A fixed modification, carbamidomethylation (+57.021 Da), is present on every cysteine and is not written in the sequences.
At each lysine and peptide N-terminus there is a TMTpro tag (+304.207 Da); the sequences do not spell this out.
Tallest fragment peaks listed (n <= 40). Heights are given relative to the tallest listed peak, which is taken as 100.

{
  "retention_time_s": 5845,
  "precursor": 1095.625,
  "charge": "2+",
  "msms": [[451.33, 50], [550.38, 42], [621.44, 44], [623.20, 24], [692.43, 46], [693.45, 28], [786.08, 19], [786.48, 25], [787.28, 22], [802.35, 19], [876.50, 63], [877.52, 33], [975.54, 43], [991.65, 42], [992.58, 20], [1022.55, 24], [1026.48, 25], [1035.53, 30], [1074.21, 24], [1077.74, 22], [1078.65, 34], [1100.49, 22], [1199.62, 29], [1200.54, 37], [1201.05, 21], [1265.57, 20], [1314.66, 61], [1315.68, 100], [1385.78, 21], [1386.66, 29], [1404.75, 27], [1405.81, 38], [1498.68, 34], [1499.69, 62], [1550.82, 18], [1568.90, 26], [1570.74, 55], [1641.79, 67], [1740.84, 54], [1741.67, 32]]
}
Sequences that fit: {"NGFYGSGLVDALAAVK": "99%"}
PTMs: only the fixed ones; Share of listed intensity explained: 42%; From protein: Secreted subtilisin-like protease (KY5_1731, A0A291Q4X0); Location: 497-512; Neutral mass: 2189.235 Da; Residues whose order the peaks leave open: N1-F3, G5-L8
Matched peaks: 451.33 is y1, 550.38 is y2, 621.44 is y3, 692.43 is y4, 876.50 is y6, 991.65 is y7, 1404.75 is y12, 623.20 is b3, 786.48 is b4, 1100.49 is b8, 1199.62 is b9, 1314.66 is b10, 1385.78 is b11, 1498.68 is b12, 1550.82 is y13-NH3, 877.52 is y6+i, 992.58 is y7+i

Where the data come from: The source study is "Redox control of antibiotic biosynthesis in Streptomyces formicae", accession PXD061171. The specimen is from Streptomyces formicae. Digestion: trypsin. MS/MS on Orbitrap Eclipse, fragmentation by CID. Expect fragment mass errors of up to 0.5 m/z.